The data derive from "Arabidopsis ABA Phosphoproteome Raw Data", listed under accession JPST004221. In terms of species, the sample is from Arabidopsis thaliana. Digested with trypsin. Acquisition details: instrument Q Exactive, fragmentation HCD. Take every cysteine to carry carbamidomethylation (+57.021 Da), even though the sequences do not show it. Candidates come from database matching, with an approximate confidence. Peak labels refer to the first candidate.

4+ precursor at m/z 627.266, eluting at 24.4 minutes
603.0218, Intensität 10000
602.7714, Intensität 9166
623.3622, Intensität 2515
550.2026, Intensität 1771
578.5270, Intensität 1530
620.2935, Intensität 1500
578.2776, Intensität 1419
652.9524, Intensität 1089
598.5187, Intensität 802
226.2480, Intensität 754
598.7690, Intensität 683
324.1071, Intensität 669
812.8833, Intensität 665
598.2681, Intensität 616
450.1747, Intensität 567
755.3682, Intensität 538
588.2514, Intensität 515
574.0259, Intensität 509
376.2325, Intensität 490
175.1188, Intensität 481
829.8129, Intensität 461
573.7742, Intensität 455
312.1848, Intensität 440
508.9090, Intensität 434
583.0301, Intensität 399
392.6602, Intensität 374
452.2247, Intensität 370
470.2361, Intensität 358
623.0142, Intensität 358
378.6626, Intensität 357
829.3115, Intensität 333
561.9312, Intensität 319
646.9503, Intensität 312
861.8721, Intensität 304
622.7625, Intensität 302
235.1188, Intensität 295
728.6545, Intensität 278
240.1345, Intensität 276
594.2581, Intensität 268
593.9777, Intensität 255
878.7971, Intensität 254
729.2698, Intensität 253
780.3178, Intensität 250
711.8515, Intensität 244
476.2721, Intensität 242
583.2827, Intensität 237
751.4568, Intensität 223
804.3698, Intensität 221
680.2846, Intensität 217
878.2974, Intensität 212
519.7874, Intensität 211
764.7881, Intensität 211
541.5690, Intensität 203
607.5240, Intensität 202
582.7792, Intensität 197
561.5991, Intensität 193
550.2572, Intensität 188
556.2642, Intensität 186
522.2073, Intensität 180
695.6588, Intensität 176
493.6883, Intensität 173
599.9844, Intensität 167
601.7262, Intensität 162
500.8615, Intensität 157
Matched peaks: y1 at 175.1188; y5 at 623.3622; y5^2 at 312.1848; y6 at 751.4568; y6^2 at 376.2325; y8^2 at 476.2721; y15^2 at 861.8721; y17^3 at 652.9524; b2 at 324.1071; b4 at 550.2026; b6^2 at 392.6602; b7^2 at 450.1747; b8^2 at 493.6883; b10^2 at 601.7262; b15^2 at 878.2974; y13-H3PO4^2 at 711.8515; y14-H3PO4^2 at 755.3682; y15-H3PO4^2 at 812.8833; b4-H3PO4 at 452.2247; b11-H3PO4^2 at 588.2514; b13-H3PO4^2 at 729.2698; b14-H3PO4^2 at 764.7881; b15-H3PO4^2 at 829.3115; a4 at 522.2073; prec-H3PO4^4 at 602.7714; prec-H2O^4 at 622.7625; prec-NH3^4 at 623.0142; int(PH) at 235.1188; prec-H3PO4^4 13C at 603.0218; b15-H3PO4^2 13C at 829.8129; b15^2 13C at 878.7971
Peptide: RS[Phospho]PEPHDSSEADS[Phospho]AEKPTHIR [moderate, 65%]; or RS[Phospho]PEPHDSS[Phospho]EADSAEKPTHIR [very weak, 30%]
Localization is not certain.
Precursor neutral mass: 2505.035 Da